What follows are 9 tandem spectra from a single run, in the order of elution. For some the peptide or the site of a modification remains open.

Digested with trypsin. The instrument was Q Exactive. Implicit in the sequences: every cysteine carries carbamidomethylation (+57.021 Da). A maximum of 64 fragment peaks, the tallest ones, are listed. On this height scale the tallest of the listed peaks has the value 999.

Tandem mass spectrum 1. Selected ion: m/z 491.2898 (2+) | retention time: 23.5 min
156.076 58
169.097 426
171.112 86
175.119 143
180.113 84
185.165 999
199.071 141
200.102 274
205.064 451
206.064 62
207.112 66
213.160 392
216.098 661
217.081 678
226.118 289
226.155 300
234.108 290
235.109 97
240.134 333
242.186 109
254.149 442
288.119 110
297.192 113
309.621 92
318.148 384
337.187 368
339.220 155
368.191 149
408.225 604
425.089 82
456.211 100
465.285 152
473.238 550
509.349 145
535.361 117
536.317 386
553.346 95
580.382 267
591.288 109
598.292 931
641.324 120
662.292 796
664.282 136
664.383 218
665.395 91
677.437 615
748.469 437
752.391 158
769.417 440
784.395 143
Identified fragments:
234.108	y2 +QS
473.238	y5 +PAA
641.324	y7 +PA
769.417	y8 +K
213.160	b2 +VL
509.349	b5 +KPA
677.437	b7 +PA
339.220	b7++
748.469	b8 +A
216.098	y2-H2O
217.081	y2-NH3
288.119	y3-NH3
456.211	y5-NH3
752.391	y8-NH3
185.165	a2
169.097	PA internal
200.102	AQ internal
226.155	KP internal
240.134	APA internal
242.186	LK internal
297.192	KPA internal
337.187	PAPA internal
368.191	PAAQ internal
408.225	PAPAA internal
235.109	y2 13C
Best candidate: VLKPAPAAQS (more likely than not, 75%)

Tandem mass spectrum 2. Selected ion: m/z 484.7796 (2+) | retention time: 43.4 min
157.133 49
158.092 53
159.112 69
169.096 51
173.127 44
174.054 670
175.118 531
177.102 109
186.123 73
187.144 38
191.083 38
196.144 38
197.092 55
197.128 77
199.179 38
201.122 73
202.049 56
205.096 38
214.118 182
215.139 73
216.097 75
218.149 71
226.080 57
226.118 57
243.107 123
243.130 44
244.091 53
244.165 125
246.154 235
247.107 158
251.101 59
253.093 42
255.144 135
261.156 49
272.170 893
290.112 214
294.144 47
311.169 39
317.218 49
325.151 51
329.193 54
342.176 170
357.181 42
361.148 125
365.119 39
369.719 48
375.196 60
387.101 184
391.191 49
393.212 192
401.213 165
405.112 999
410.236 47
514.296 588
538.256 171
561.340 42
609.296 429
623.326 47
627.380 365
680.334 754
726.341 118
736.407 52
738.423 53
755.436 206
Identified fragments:
175.118	y1 +R
272.170	y2 +P
401.213	y3 +E
514.296	y4 +I
627.380	y5 +I
755.436	y6 +Q
214.118	b2 +VN
342.176	b3 +Q
158.092	y1-NH3
255.144	y2-NH3
197.092	b2-NH3
325.151	b3-NH3
186.123	a2
Best candidate: VNQIIEPR (highly likely, 95%)

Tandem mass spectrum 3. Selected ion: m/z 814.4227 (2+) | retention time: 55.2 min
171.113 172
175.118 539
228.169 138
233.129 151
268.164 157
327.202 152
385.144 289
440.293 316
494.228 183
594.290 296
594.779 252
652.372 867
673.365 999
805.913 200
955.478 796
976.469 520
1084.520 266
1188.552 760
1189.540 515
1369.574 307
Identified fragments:
175.118	y1 +R
673.365	y5
976.469	y8 +STD
1188.552	y10 +PD
594.779	y10++
171.113	b2 +GI
440.293	b4 +LR
652.372	b6 +PD
955.478	b9 +STD
1084.520	b10 +E
805.913	prec-NH3++
Best candidate: GILRPDSTDEQQLR (highly likely, 90%)

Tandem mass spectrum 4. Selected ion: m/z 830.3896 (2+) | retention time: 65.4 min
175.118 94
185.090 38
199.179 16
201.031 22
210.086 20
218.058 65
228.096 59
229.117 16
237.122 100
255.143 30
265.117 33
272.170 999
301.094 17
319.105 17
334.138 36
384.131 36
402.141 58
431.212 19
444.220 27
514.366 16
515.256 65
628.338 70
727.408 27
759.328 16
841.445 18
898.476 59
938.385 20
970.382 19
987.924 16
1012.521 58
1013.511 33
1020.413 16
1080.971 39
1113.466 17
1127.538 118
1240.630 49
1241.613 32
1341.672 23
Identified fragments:
175.118	y1 +R
272.170	y2 +P
444.220	y4 +GD
515.256	y5 +A
628.338	y6 +L
727.408	y7 +V
841.445	y8 +N
898.476	y9 +G
1012.521	y10 +N
1127.538	y11 +D
1240.630	y12 +L
1341.672	y13 +T
218.058	b2 +GC
319.105	b3 +T
255.143	y2-NH3
301.094	b3-H2O
402.141	b4-H2O
229.117	LD internal
431.212	TTLD internal
Best candidate: GCTTLDNGNVLAGDPR (almost certain, 99%)

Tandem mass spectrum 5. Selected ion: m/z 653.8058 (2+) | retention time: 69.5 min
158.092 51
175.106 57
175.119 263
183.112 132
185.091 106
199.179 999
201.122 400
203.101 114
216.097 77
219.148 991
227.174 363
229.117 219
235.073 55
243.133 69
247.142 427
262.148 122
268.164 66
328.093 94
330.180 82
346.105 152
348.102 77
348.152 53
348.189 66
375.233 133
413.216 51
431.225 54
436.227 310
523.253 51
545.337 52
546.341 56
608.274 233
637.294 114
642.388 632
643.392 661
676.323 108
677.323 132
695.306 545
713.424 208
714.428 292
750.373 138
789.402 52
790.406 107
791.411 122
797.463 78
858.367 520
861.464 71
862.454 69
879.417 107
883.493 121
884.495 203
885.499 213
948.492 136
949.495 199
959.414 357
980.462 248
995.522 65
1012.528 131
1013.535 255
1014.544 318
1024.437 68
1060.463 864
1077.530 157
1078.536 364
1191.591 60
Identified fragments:
175.119	y1 +R
436.227	y3 +NF
608.274	y5 +GD
695.306	y6 +S
348.152	y6++
858.367	y7 +Y
959.414	y8 +T
1060.463	y9 +T
247.142	b2 +FV
348.189	b3 +T
158.092	y1-NH3
330.180	b3-H2O
431.225	b4-H2O
219.148	a2
Best candidate: FVTTYSGDNFR (almost certain, 99%)

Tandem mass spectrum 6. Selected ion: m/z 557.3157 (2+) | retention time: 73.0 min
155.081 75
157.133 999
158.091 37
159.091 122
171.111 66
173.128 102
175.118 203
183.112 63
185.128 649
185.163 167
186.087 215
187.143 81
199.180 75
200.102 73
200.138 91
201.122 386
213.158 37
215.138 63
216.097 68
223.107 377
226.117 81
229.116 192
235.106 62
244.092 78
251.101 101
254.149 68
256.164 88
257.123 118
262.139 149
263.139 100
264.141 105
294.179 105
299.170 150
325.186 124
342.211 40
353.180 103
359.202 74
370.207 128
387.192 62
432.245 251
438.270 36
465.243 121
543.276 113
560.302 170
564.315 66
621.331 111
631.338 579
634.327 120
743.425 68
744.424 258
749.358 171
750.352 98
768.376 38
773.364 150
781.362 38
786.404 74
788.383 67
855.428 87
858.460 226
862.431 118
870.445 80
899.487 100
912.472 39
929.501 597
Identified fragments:
262.139	y2 +DK
432.245	y4 +GL
560.302	y5 +Q
631.338	y6 +A
744.424	y7 +I
858.460	y8 +N
929.501	y9 +A
185.128	b2 +AI
256.164	b3 +A
370.207	b4 +N
543.276	y5-NH3
912.472	y9-NH3
353.180	b4-NH3
157.133	a2
342.211	a4
158.091	AN-CO internal
171.111	GL internal
186.087	AN internal
200.102	AQ internal
201.122	LD-CO internal
229.116	LD internal
257.123	AQG internal
299.170	IAN internal
Best candidate: AIANIAQGLDK (almost certain, 98%)

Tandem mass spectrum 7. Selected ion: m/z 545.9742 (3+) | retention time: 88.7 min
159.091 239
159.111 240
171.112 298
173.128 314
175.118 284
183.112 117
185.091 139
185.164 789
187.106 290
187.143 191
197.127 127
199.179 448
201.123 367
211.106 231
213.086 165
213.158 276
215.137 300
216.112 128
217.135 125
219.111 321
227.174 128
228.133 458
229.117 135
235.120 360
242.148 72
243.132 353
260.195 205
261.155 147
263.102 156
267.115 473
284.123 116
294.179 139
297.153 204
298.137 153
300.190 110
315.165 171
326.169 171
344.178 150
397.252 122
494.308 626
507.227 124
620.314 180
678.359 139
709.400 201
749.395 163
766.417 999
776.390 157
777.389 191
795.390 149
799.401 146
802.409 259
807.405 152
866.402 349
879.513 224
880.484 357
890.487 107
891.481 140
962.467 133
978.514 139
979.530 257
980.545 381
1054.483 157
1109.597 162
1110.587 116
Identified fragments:
260.195	y2 +IK
397.252	y3 +H
494.308	y4 +P
709.400	y6 +NT
766.417	y7 +G
879.513	y8 +I
980.545	y9 +T
1109.597	y10 +E
228.133	b2 +VQ
315.165	b3 +S
749.395	y7-NH3
211.106	b2-NH3
297.153	b3-H2O
298.137	b3-NH3
300.190	SVL internal
326.169	LET-H2O internal
344.178	LET internal
Best candidate: VQSVLETIGNTPHIK (almost certain, 99%)

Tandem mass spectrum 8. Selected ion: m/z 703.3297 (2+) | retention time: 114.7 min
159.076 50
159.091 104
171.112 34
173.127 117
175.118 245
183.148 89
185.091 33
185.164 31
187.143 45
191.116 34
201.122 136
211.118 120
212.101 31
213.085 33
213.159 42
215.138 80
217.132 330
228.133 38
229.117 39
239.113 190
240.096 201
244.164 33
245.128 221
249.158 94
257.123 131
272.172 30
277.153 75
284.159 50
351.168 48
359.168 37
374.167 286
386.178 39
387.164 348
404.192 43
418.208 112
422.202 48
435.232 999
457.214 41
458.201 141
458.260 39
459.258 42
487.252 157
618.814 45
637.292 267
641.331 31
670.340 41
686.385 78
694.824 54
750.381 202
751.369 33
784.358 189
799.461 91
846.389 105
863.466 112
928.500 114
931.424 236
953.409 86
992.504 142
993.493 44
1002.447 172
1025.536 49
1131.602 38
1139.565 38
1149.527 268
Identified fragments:
175.118	y1 +R
435.232	y3 +PY
637.292	y5 +SD
784.358	y6 +F
931.424	y7 +F
1149.527	y9 +FA
257.123	b2 +QQ
404.192	b3 +F
418.208	y3-NH3
239.113	b2-H2O
240.096	b2-NH3
386.178	b3-H2O
387.164	b3-NH3
457.214	b4-H2O
458.201	b4-NH3
953.409	b8-H2O
185.091	DP-CO internal
213.085	DP internal
Best candidate: QQFAFFSDPYR (almost certain, 99%)

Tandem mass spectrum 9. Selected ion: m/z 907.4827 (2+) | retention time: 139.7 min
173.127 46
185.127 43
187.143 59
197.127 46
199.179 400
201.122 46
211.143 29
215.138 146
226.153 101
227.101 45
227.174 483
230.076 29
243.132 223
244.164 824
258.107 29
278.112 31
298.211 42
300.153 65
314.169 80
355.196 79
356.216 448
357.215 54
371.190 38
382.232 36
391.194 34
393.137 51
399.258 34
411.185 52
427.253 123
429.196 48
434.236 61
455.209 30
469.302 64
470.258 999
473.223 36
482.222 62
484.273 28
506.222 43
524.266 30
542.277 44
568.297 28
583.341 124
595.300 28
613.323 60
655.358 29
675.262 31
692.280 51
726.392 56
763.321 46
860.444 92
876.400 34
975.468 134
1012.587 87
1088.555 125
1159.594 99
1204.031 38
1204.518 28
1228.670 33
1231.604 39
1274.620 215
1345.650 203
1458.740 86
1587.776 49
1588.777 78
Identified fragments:
244.164	y2 +PK
470.258	y4 +PE
583.341	y5 +I
860.444	y7 +NY
975.468	y8 +D
1088.555	y9 +L
1159.594	y10 +A
1274.620	y11 +D
1345.650	y12 +A
1458.740	y13 +L
1587.776	y14 +E
227.174	b2 +IL
356.216	b3 +E
469.302	b4 +L
655.358	b6 +AD
726.392	b7 +A
1231.604	b11
226.153	y2-H2O
355.196	y3-H2O
199.179	a2
185.127	LA internal
211.143	IP internal
215.138	LE-CO internal
227.101	PE internal
230.076	DN internal
243.132	LE internal
258.107	ADA internal
278.112	NY internal
300.153	LAD internal
314.169	ELA internal
371.190	LADA internal
391.194	NYI internal
393.137	DNY internal
427.253	LELA internal
429.196	ELAD internal
506.222	LDNY internal
1588.777	y14 13C
Best candidate: ILELADALDNYIPEPK (almost certain, 99%)